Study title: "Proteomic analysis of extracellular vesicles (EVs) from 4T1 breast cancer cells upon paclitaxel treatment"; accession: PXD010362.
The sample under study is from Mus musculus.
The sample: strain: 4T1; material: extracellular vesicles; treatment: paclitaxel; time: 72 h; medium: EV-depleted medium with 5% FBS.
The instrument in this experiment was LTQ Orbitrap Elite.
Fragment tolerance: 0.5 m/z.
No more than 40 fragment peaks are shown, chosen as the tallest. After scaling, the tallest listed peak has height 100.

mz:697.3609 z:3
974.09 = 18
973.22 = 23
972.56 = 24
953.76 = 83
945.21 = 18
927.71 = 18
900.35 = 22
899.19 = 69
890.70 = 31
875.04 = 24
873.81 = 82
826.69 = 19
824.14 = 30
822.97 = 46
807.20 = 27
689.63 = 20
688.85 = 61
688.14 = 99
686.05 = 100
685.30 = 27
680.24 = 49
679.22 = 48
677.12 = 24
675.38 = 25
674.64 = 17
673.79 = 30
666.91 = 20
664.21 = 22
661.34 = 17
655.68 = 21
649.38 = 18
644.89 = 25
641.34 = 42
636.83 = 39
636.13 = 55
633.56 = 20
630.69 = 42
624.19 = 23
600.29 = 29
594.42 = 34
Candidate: unidentified
Neutral mass: 2089.061 Da